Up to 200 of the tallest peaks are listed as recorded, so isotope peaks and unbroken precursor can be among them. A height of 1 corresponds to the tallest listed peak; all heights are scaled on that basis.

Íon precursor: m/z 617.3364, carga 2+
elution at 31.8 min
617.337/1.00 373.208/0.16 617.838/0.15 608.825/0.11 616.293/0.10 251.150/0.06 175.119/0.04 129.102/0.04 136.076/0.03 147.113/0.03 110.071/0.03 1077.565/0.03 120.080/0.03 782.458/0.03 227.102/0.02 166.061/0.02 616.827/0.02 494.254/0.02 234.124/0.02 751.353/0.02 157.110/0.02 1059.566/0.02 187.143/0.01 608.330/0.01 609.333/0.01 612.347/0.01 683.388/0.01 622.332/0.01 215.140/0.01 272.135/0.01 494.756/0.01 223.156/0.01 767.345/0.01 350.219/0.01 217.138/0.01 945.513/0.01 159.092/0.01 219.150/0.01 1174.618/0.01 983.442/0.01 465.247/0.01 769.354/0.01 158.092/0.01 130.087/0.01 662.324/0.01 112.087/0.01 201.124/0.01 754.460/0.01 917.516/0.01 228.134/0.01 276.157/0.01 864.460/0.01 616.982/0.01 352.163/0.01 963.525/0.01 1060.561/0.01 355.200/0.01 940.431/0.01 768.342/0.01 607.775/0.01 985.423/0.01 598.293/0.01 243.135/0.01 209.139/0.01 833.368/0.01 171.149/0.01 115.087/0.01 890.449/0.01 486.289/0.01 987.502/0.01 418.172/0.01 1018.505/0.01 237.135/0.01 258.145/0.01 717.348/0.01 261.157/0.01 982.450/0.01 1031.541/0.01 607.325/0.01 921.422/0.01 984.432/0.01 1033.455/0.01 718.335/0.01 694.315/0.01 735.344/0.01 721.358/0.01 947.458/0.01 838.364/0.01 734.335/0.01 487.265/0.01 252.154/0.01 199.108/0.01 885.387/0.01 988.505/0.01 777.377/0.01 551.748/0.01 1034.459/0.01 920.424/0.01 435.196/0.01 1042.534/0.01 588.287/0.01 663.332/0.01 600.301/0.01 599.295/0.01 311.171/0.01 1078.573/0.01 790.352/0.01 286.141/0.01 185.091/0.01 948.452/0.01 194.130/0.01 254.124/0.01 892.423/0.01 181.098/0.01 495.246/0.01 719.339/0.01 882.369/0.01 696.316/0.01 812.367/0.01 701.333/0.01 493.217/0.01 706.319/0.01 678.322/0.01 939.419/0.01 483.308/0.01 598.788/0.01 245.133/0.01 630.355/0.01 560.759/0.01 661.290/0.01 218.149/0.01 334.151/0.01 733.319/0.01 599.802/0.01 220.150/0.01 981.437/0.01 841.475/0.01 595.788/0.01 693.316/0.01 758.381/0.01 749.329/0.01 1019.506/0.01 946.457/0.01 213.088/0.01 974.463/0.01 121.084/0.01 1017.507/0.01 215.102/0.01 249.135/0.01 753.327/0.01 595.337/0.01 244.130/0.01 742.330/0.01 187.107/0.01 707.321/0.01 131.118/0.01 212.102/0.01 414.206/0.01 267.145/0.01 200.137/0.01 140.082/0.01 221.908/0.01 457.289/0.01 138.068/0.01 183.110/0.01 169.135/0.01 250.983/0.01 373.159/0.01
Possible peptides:
1. RNVIEAVYNR [99%]
Mods: none
Mass error: -3.5 ppm
Share of listed intensity explained: 55%
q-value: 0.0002
Residues the ladder does not order: none
Ion assignments: immonium R-NH3 = 112.087, immonium Y = 136.076, y(1)-H2O = 157.110, y(1)-NH3 = 158.092, y(1) = 175.119, b(2)-NH3 = 254.124, y(2)-NH3 = 272.135, y(3)-NH3 = 435.196, b(4) = 483.308, prec-H2O^2+ = 608.330, prec-NH3^2+ = 608.825, b(5) = 612.347, prec^2+ = 617.337, prec^2+ isotope = 617.838, y(5) = 622.332, b(6) = 683.388, y(6)-NH3 = 734.335, a(7) = 754.460, b(7) = 782.458, y(7) = 864.460, a(8) = 917.516, b(8) = 945.513, y(8) = 963.525, b(9)-NH3 = 1042.534, b(9) = 1059.566, b(9) isotope = 1060.561, y(9) = 1077.565, y(9) isotope = 1078.573

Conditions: Species listed for the study: Homo sapiens and Mus musculus. The sample: strain: C57BL/6; material: cerebellum; genotype: Sacs knockout; extract: whole tissue lysate (8 M urea); method: Orbitrap Exploris 480. Digest: trypsin. The fragments were produced by HCD.